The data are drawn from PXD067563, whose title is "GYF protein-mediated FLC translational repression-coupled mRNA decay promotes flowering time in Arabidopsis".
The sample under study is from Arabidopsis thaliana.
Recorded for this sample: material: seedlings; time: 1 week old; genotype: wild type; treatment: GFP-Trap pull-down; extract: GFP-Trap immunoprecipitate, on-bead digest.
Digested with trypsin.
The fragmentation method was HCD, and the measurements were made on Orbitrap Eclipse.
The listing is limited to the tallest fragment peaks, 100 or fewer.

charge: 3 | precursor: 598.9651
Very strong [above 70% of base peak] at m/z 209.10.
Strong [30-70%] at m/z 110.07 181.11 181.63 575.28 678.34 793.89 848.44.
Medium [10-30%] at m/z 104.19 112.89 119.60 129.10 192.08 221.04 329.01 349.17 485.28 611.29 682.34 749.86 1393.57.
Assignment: AHASMLAHQGLITDSDK (90%)
Modified residues: none
Matched intensity: 72%
Cleavages seen: 7 of 16
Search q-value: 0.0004
Observed mass: 1793.873 Da
Order not shown by the fragments: A3-L6, H8-Q9, G10-L11, I12-D14, S15-K17
Fragment annotation: b2 (209.10); Imm-H (110.07); y16+++ (575.28); y8 (848.44); y15++ (793.89); a2 (181.11); y6 (678.34); y14-NH3++ (749.86); b7 (682.34); b6 (611.29); y3 (349.17); y1-H2O (129.10)